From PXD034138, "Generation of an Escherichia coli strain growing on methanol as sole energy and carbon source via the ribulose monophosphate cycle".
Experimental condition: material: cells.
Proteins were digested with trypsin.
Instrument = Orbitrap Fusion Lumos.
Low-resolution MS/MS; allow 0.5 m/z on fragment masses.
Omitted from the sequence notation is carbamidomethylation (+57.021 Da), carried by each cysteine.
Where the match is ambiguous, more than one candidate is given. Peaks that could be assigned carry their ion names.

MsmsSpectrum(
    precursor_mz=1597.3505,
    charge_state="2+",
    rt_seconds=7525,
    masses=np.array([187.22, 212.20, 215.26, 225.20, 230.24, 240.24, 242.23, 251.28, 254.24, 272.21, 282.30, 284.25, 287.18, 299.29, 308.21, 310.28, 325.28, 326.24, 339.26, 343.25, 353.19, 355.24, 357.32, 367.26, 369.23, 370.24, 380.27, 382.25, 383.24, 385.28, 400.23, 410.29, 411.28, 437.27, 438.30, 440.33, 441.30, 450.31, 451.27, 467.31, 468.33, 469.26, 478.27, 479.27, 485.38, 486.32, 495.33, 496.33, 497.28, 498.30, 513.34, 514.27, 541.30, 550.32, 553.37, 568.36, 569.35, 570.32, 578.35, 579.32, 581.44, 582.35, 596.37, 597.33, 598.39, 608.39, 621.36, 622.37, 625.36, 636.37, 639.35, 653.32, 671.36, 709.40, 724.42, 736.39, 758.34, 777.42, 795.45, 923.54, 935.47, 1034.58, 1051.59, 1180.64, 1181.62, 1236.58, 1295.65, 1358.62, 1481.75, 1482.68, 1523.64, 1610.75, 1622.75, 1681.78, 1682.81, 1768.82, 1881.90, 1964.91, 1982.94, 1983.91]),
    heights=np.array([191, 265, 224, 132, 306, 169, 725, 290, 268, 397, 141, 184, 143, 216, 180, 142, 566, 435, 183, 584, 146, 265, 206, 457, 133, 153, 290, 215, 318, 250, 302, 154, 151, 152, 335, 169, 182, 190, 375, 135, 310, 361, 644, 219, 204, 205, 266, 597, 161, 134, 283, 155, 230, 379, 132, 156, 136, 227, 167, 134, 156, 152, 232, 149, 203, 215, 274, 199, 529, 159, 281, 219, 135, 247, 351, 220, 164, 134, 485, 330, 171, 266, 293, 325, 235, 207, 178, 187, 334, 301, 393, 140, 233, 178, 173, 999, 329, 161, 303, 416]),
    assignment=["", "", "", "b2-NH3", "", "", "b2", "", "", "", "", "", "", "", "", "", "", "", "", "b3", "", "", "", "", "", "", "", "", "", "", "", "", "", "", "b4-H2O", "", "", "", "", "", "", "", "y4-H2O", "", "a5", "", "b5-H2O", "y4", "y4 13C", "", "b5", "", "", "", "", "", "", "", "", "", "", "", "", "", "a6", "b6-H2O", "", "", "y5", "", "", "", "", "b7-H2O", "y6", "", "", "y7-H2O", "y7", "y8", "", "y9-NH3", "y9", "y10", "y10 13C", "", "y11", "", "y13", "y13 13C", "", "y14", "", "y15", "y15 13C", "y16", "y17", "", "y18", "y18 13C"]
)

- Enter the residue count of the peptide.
  Residues: 30.

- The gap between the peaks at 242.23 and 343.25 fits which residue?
  The residue mass of threonine (T) is 101.05, which matches the gap of 101.02.

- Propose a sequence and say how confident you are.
  LQTLGLTQGTVVTISAEGEDEQKAVEHLVK - near certain

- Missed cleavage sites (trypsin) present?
  1 missed: after K23.

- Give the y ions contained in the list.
  y4, y5, y6, y7, y8, y9, y10, y11, y13, y14, y15, y16, y17 and y18.